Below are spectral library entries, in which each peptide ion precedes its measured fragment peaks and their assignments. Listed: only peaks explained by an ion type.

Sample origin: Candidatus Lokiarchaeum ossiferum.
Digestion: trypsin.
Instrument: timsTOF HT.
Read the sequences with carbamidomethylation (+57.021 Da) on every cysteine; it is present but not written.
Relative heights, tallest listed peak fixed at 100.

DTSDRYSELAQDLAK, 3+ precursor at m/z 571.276
369.654	8 <b(6)++>
446.265	13 <y(4)>
468.685	16 <b(8)-H2O++>
557.289	12 <y(5)-NH3>
574.324	21 <y(5)>
575.236	8 <b(5)>
645.356	73 <y(6)>
696.351	10 <y(12)-NH3++>
704.864	11 <y(12)++>
739.365	19 <y(13)-H2O++>
748.373	100 <y(13)++>
758.434	24 <y(7)>
789.892	7 <y(14)-H2O++>
807.328	11 <b(7)-H2O>
887.473	8 <y(8)>
936.368	7 <b(8)-H2O>
954.384	49 <b(8)>
Est. probability: 99%